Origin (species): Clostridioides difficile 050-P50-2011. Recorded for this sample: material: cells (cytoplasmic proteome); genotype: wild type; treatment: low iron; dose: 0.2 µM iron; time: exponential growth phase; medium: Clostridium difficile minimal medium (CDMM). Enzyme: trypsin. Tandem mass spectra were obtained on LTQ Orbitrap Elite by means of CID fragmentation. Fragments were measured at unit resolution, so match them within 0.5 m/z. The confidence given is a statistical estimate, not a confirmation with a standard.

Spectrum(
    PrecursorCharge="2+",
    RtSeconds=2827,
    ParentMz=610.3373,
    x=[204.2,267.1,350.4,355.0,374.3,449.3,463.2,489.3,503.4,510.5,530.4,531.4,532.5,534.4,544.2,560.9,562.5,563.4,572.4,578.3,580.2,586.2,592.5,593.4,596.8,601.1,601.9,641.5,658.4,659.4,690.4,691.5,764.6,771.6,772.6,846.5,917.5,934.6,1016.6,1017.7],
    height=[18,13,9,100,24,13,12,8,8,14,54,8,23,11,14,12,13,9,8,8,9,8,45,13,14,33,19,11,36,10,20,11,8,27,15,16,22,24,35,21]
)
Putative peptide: VGEYLQGVAVGK, 99%
Share of listed intensity explained: 58%
Bond coverage: 9 of 11
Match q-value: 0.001
Neutral mass: 1218.660 Da
Order taken from the database: G7-V8, G11-K12
Peaks accounted for:
  204.2 y_2
  374.3 y_4
  449.3 b_4
  530.4 y_6
  531.4 y_6 iso1
  532.5 y_10^2
  534.4 a_5
  560.9 y_11^2
  562.5 b_5
  601.1 precursor-H2O^2
  658.4 y_7
  659.4 y_7 iso1
  690.4 b_6
  691.5 b_6 iso1
  771.6 y_8
  772.6 y_8 iso1
  846.5 b_8
  917.5 b_9
  934.6 y_9
  1016.6 b_10
  1017.7 b_10 iso1